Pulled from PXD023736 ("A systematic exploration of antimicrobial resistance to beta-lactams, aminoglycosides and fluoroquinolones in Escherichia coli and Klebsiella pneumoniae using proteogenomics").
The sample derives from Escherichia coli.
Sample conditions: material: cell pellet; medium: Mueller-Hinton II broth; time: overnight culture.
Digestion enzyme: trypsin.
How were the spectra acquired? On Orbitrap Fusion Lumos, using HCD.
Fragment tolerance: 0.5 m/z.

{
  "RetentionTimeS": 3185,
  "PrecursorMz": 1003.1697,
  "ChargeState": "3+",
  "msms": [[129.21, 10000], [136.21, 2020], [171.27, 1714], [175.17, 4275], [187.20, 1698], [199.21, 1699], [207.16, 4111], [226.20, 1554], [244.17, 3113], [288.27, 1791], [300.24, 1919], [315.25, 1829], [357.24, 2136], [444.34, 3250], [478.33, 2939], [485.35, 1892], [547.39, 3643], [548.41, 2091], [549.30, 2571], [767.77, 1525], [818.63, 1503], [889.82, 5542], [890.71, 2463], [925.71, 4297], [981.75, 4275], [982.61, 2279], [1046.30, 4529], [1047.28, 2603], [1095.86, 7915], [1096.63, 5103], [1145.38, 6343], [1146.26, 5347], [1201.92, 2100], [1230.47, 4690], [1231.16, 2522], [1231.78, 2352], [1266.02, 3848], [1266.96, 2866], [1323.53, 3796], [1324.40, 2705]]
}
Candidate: SFKDAGLVVEIAPFGGEC[Carbamidomethyl]SQNEIDRLR
Match confidence: 99%
Molecular formula: C130H207N37O43S | Calculated mass: 3006.4869 Da | Explained intensity: 49% | Protein match: Glycerol dehydrogenase (gldA, P0A9S5) | Residues: 51-77 | Taxon: Escherichia coli | Measured neutral mass: 3006.487 Da
Identified fragments:
m/z 1095.86: y19^2
m/z 1145.38: y20^2
m/z 889.82: y15^2
m/z 1230.47: y22^2
m/z 1046.30: y18^2
m/z 175.17: y1
m/z 981.75: y17^2
m/z 207.16: a2
m/z 1266.02: y23^2
m/z 1323.53: y24^2
m/z 444.34: y3
m/z 478.33: b4
m/z 549.30: b5
m/z 1201.92: y21^2
m/z 288.27: y2
m/z 767.77: y13^2
m/z 818.63: b8